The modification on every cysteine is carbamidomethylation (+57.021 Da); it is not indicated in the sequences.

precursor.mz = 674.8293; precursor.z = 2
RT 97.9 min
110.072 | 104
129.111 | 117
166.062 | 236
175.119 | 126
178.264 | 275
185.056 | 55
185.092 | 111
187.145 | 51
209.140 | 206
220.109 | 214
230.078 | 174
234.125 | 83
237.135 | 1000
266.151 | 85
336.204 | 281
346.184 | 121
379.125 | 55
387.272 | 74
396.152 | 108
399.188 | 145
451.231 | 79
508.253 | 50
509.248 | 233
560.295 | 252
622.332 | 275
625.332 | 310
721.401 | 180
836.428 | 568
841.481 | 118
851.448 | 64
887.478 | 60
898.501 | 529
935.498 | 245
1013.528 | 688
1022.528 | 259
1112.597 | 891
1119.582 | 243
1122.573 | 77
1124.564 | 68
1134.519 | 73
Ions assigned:
m/z 836.428: y7
m/z 622.332: y5
m/z 1022.528: y9
m/z 560.295: y10++
m/z 935.498: y8
m/z 1119.582: y10
m/z 509.248: y4
m/z 721.401: y6
m/z 230.078: b2
m/z 399.188: int. PSVD
m/z 175.119: y1
m/z 346.184: y3
m/z 396.152: b4-H2O
Match: DNPSVDVIYGNR (99%)
Mods: none
Formula: C57H89N17O21
Error: +1.6 ppm
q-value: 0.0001
Protein match: Beta-glycosyltransferase protein (RHE_CH00761, Q2KC61)
Protein's organism: Rhizobium etli
Observed mass: 1347.644 Da
Probable second peptide in the scan: VHVDGPIEDVIR, charge 2, m/z 674.87; its peaks: b2 237.135, b3 336.204, y3 387.272, b4 451.231, b5 508.253, y7 841.481, y8 898.501, y9 1013.528, y10 1112.597

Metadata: Taxon: Rhizobium etli CFN 42. Proteolytic enzyme: trypsin. MS/MS on LTQ, fragmentation by HCD.